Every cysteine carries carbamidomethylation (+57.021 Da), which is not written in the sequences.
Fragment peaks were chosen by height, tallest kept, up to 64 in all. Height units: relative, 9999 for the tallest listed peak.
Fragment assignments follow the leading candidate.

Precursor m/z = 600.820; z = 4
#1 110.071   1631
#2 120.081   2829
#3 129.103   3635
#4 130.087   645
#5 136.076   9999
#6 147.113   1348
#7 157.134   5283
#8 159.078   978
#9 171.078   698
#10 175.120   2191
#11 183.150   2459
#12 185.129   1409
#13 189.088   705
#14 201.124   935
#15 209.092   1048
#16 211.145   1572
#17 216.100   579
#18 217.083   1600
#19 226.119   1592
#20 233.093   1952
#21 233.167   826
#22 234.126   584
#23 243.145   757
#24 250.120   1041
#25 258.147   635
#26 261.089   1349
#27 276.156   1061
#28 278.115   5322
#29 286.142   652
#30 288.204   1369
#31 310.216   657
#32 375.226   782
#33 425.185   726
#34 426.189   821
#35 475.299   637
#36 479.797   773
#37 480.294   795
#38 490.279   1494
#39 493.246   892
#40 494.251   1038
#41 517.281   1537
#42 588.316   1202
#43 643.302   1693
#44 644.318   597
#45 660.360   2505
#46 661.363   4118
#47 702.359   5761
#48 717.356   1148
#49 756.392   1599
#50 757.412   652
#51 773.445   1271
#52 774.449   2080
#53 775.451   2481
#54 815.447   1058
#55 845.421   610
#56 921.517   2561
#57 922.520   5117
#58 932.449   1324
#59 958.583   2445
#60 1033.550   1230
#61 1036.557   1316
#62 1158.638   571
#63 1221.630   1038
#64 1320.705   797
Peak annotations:
| m/z | ion |
|---|---|
| 175.120 | y1 |
| 490.279 | y3 |
| 702.359 | y5 |
| 815.447 | y6 |
| 1158.638 | y9 |
| 185.129 | b2 |
| 157.134 | a2 |
Putative peptide: ALTDADNSVNKLTNKLPDLW[Oxidation]R
P(correct): 0.40
Precursor neutral mass: 2399.251 Da

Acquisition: The origin of the sample is Homo sapiens. Proteins were proteolysed with trypsin. Which instrument? Q Exactive HF.